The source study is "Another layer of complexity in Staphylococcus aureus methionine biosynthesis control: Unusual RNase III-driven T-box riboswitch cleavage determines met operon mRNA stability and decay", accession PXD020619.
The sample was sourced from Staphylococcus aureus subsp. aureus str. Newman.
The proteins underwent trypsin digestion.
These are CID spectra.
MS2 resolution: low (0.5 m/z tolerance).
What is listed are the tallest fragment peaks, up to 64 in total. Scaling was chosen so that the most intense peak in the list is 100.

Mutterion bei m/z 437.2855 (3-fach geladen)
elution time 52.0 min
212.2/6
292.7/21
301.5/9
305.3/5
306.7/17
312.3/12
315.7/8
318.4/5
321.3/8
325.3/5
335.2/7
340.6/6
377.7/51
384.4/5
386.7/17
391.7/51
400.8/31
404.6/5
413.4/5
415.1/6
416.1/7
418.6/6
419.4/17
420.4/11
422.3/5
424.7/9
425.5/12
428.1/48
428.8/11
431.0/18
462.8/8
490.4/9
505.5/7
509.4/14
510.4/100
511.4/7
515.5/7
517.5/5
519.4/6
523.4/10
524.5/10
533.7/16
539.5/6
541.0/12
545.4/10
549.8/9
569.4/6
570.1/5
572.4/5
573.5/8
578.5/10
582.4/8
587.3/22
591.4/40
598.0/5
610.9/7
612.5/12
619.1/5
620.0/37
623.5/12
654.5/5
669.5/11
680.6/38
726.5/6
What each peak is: y2 212.2, y6²⁺ 312.3, y3 325.3, b7²⁺ 400.8, y5 510.4, y5 isotope 511.4, y10²⁺ 519.4, b11²⁺ 578.5, b5-H2O 612.5, y6 623.5, y7 680.6
Putative IDs:
- K[Label:13C(6)15N(2)]K[Label:13C(6)15N(2)]LPFGIGQIGK[Label:13C(6)15N(2)] (confident)
Theoretical neutral mass: 1308.8344 Da
Error: +0.2 ppm
Matched intensity: 26%